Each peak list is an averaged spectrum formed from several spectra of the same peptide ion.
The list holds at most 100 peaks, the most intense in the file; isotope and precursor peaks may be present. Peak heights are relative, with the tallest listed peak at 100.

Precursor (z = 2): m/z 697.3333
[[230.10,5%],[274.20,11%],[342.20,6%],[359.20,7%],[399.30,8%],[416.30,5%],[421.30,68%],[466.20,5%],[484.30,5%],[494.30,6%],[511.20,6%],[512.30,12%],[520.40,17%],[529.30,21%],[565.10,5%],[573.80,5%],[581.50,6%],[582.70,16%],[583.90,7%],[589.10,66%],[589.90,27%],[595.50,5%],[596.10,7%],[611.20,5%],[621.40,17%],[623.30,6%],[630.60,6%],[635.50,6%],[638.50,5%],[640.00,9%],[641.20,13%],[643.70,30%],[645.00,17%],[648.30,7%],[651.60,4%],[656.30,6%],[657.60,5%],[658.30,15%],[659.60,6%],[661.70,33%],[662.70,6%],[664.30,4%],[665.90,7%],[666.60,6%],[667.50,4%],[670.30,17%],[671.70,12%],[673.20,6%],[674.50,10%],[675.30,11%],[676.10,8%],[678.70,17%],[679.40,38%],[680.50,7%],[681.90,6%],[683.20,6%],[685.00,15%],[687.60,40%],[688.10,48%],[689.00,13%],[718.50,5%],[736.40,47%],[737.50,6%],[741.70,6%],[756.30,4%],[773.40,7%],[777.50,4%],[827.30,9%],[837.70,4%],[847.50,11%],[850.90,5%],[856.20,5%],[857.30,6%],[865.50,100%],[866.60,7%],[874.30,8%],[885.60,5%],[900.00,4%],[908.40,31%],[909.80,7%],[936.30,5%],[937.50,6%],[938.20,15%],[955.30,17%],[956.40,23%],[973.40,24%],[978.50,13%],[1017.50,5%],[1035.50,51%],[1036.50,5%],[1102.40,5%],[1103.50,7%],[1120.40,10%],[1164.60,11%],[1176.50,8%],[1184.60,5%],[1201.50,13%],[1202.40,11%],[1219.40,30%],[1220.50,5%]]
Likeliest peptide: DNEGLEDTVFVR
Conf.: near certain
Mods: none
Molecular formula: C59H92N16O23
Monoisotopic mass: 1392.6521 Da
Matched intensity: 47%
Bond coverage: 10 of 11
Protein: Uncharacterized RNA-binding protein C4F6.14 (SPBC4F6.14, O74400)
Taxon: Schizosaccharomyces pombe
Order not shown by the fragments: V11-R12
Fragment matches: 230.10 [b2] | 274.20 [y2] | 342.20 [b3-17] | 359.20 [b3] | 416.30 [b4] | 421.30 [y3] | 511.20 [b5-18] | 512.30 [b5-17] | 520.40 [y4] | 529.30 [b5] | 621.40 [y5] | 640.00 [y11^2+] | 641.20 [b6-17] | 658.30 [b6] | 688.10 [prec-18^2+] | 718.50 [y6-18] | 736.40 [y6] | 737.50 [y6 M+1] | 756.30 [b7-17] | 773.40 [b7] | 847.50 [y7-18] | 857.30 [b8-17] | 865.50 [y7] | 866.60 [y7 M+1] | 874.30 [b8] | 956.40 [b9-17] | 973.40 [b9] | 978.50 [y8] | 1017.50 [y9-18] | 1035.50 [y9] | 1036.50 [y9 M+1] | 1102.40 [b10-18] | 1103.50 [b10-17] | 1120.40 [b10] | 1164.60 [y10] | 1201.50 [b11-18] | 1202.40 [b11-18 M+1]

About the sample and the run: Sampled organism(s): Schizosaccharomyces pombe. Fragmentation = CID. The fragment scans are low resolution (about ±0.5 m/z).